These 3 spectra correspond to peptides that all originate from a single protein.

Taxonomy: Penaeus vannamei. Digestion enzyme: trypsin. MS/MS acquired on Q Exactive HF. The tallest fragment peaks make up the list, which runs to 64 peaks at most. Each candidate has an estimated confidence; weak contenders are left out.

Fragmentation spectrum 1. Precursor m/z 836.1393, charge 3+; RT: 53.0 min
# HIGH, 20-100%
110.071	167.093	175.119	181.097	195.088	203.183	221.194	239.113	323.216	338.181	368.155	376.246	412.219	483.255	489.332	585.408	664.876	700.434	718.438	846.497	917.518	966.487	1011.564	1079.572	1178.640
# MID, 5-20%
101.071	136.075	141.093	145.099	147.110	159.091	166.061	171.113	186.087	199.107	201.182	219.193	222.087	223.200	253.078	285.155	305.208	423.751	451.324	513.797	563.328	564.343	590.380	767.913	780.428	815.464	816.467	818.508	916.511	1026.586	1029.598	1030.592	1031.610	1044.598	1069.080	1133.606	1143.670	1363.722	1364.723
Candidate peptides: {"(+304.21)-ALTQQPTVNAVIEGSEIIYR": "90%"}
Fragment matches:
| m/z | ion |
|---|---|
| 101.071 | immonium Q |
| 136.075 | immonium Y |
| 175.119 | y1 |
| 285.155 | int(VNA) |
| 338.181 | y2 |
| 376.246 | b1 |
| 412.219 | int(PTVN) |
| 483.255 | int(PTVNA) |
| 489.332 | b2 |
| 564.343 | y4 |
| 590.380 | b3 |
| 700.434 | b4-H2O |
| 718.438 | b4 |
| 780.428 | y6 |
| 818.508 | a5 |
| 846.497 | b5 |
| 966.487 | y8 |
| 1026.586 | b7-H2O |
| 1044.598 | b7 |
| 1079.572 | y9 |
| 1143.670 | b8 |
| 1178.640 | y10 |
| 1363.722 | y12 |
| 1364.723 | y12 isotope |

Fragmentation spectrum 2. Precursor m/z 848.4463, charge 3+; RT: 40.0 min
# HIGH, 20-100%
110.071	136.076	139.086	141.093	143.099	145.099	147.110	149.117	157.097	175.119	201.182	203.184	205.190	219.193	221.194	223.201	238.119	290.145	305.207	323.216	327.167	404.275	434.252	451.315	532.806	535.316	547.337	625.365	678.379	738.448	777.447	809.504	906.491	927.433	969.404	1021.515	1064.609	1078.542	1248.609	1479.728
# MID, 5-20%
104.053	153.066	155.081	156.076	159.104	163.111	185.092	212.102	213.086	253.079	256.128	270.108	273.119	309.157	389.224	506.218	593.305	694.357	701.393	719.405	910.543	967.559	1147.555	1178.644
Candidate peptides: {"(+304.21)-EIMVEDGSTVNPGTAIC(+71.04)K(+304.21)": "90%"}
Fragment matches:
| m/z | ion |
|---|---|
| 104.053 | immonium M |
| 238.119 | int(PGT-H2O) |
| 256.128 | int(PGT) |
| 327.167 | int(PGTA) |
| 434.252 | b1 |
| 451.315 | y1 |
| 532.806 | y7++ |
| 547.337 | b2 |
| 625.365 | y2 |
| 678.379 | b3 |
| 738.448 | y3 |
| 777.447 | b4 |
| 906.491 | b5 |
| 910.543 | y5 |
| 967.559 | y6 |
| 1021.515 | b6 |
| 1064.609 | y7 |
| 1078.542 | b7 |
| 1147.555 | b8-H2O |
| 1178.644 | y8 |
| 1248.609 | b9-H2O |
| 1479.728 | b11 |

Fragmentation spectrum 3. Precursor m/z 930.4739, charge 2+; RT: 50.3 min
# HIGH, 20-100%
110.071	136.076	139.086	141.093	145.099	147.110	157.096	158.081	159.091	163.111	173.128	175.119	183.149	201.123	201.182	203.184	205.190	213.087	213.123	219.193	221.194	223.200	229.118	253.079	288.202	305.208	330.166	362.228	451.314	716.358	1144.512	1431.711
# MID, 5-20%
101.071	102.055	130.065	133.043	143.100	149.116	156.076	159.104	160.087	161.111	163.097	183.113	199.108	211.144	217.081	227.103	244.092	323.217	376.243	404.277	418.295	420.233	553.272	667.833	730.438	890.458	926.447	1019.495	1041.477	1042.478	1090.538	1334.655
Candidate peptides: {"TVEVPPFAESITEGDIR": "99%"}
Fragment matches:
| m/z | ion |
|---|---|
| 102.055 | immonium E |
| 173.128 | a2 |
| 175.119 | y1 |
| 183.113 | b2-H2O |
| 201.123 | b2 |
| 288.202 | y2 |
| 330.166 | b3 |
| 667.833 | y12++ |
| 716.358 | y13++ |
| 890.458 | y8 |
| 1019.495 | y9 |
| 1090.538 | y10 |
| 1334.655 | y12 |
| 1431.711 | y13 |

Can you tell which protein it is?
Dihydrolipoyllysine-residue succinyltransferase component of 2-oxoglutarate dehydrogenase complex, mitochondrial (C7M84_002578, A0A3R7MC33).

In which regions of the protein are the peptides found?
TVEVPPFAESITEGDIR (72-88), EIMVEDGSTVNPGTAICK (125-142), ALTQQPTVNAVIEGSEIIYR (266-285).

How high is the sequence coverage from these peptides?
Covered residues: 55/426 (13%).